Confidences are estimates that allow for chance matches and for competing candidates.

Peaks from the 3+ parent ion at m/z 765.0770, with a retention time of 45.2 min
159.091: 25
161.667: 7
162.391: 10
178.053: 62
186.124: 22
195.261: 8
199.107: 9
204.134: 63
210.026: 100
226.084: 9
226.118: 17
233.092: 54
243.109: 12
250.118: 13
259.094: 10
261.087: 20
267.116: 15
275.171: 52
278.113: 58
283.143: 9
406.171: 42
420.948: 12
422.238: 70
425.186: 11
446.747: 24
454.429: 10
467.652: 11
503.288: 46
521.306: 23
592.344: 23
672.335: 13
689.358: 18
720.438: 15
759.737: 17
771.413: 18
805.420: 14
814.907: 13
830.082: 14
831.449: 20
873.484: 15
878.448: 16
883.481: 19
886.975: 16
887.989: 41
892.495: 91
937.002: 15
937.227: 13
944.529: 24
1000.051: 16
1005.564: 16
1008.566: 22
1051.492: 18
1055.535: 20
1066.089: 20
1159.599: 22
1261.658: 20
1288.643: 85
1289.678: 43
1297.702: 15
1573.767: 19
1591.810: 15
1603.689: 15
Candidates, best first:
1. YNQILRIEEELGDKAVFAGK	50%
2. YNQLLRIEEELGDKAVFAGK	50%
The I/L forms fit the peaks equally well.
Measured neutral mass: 2292.209 Da
Explained peaks for the leading candidate:
y2 +GK	204.134
y3 +A	275.171
y4 +F	422.238
y5 +V	521.306
y6 +A	592.344
y7 +K	720.438
y9 +GD	892.495
y9²⁺	446.747
y10 +L	1005.564
y10²⁺	503.288
y15²⁺	831.449
y16²⁺ +L	887.989
y17²⁺ +I	944.529
y18²⁺ +Q	1008.566
b2 +YN	278.113
b3 +Q	406.171
b9	1159.599
b10 +E	1288.643
b13 +LGD	1573.767
y2-H2O	186.124
y18-NH3²⁺	1000.051
b2-NH3	261.087
b6-NH3	771.413
b15-NH3²⁺	878.448
a2	250.118
int. NQ	243.109
int. EE	259.094

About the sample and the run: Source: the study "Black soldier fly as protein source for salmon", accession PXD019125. Sample source (organism): Salmo salar. Sample details: material: skin mucus; time: 7 weeks of feeding. The protease used was trypsin. Acquired on Q Exactive with HCD.